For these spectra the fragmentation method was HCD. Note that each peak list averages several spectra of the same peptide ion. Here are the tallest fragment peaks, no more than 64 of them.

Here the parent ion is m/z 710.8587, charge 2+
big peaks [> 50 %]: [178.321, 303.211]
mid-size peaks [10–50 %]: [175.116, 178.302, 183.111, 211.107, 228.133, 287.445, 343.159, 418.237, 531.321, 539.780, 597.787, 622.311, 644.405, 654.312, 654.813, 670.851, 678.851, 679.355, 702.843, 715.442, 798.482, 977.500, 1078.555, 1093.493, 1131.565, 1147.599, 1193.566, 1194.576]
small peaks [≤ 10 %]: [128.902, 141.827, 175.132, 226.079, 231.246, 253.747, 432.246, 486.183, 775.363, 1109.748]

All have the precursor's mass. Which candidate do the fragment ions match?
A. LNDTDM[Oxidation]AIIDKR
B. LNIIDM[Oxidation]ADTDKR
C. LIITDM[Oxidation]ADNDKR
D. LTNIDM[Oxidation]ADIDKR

A - LNDTDM[Oxidation]AIIDKR.

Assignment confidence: 99%
Matched peaks: 303.211: y2, 175.116: y1, 679.355: precursor-CH4SO^2 iso1, 715.442: y6, 678.851: precursor-CH4SO^2, 977.500: y8, 531.321: y4, 622.311: y11-CH4SO^2, 798.482: y7-CH4SO, 418.237: y3, 343.159: b3, 228.133: b2, 1194.576: y10 iso1, 654.813: y11^2 iso1, 1078.555: y9, 644.405: y5, 211.107: b2-NH3, 539.780: y9^2, 654.312: y11^2, 1193.566: y10